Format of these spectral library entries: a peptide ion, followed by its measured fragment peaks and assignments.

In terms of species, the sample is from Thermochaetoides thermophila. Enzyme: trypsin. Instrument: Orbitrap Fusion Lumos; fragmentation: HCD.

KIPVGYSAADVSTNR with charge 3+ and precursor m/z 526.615
477.242	999 (y(4))
691.338	559 (y(6))
576.311	386 (y(5))
762.372	309 (y(7))
1002.526	300 (b(10))
390.210	199 (y(3))
761.347	178
816.462	175 (b(8))
727.415	122 (b(7)-H2O)
187.108	102 (internal VS)
417.214	99 (y(8)(2+))
745.425	98 (b(7))
833.412	87 (y(8))
242.187	84 (b(2))
920.444	82 (y(9))
658.393	76 (b(6))
495.330	74 (b(5))
494.298	67
364.211	61 (b(7)-H2O(2+))
389.219	60
504.246	54 (internal PVGYS)
289.162	49 (y(2))
887.500	49 (b(9))
575.284	48 (internal PVGYSA)
788.467	47 (a(8))
254.150	43 (internal PVG)
197.129	43 (internal PV)
441.220	41
1140.529	39 (y(11))
272.136	36 (y(2)-NH3)
460.216	36 (y(4)-NH3)
345.141	36 (internal SAAD)
438.308	36 (b(4))
187.072	35 (internal AD)
630.398	33 (a(6))
673.328	33 (y(6)-H2O)
646.323	33
399.730	33 (b(8)-H2O(2+))
798.452	32 (b(8)-H2O)
557.273	30
258.109	30 (internal AAD)
486.235	29
459.231	29 (y(4)-H2O)
717.430	28 (a(7))
544.284	26
288.659	26 (y(5)(2+))
290.114	25
744.362	25 (y(7)-H2O)
197.165	25
813.427	24
668.829	24 (y(13)(2+))
215.103	24 (internal DV)
394.209	21
565.227	21
674.317	21 (y(6)-NH3)
337.224	21
493.796	20
193.097	19
743.336	18
373.216	18 (b(7)(2+))
635.388	17
270.648	16
350.194	16
467.335	16 (a(5))
Certainty: high, 99%

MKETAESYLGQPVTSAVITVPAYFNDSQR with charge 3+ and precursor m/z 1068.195
1097.499	999 (y(9))
1297.614	178 (y(11))
1410.697	139 (y(12))
1238.569	135 (b(11))
1196.566	96 (y(10))
390.209	90 (y(3))
549.255	72 (y(9)(2+))
555.313	65 (internal PVTSAV)
1053.490	53 (b(9))
298.175	51 (internal PVT)
1080.471	48 (y(9)-NH3)
929.412	45 (y(7))
197.128	45 (internal PV)
438.233	42
766.347	42 (y(6))
1000.446	38 (y(8))
1434.691	38 (b(13))
1509.766	38 (y(13))
940.405	37 (b(8))
690.312	33 (b(6))
280.165	32 (internal PVT-H2O)
456.244	31 (internal PVTSA)
838.903	29 (b(16)-H2O(2+) isotope)
1110.506	27 (b(10))
847.407	24 (b(16)(2+))
296.196	23 (internal VIT-H2O)
751.435	23
838.401	22 (b(16)-H2O(2+))
619.276	22 (y(5))
897.444	20 (b(17)(2+) isotope)
1079.491	18 (y(9)-H2O)
1221.560	17 (b(11)-H2O isotope)
1035.481	16 (b(9)-H2O)
367.196	16
668.398	16
299.171	15 (internal LGQ)
242.113	15
359.191	14 (internal KET)
802.884	14 (b(15)-H2O(2+))
768.876	14
314.206	14 (internal VIT)
703.852	13
1107.534	13
341.181	12 (internal KET-H2O)
385.207	12 (internal PVTS)
251.102	12 (internal SY)
1220.565	12 (b(11)-H2O)
1792.867	12 (b(17))
619.788	12 (b(11)(2+))
186.087	12 (internal GQ)
462.236	12 (internal YLGQ)
1693.812	11 (b(16))
332.159	11 (internal PAY)
1009.926	11
794.370	11
258.144	11 (internal KE)
349.187	11
749.340	11
483.257	11
337.187	11
1536.757	11
896.937	11 (b(17)(2+))
1080.593	11
777.340	11 (b(7))
Certainty: high, 99%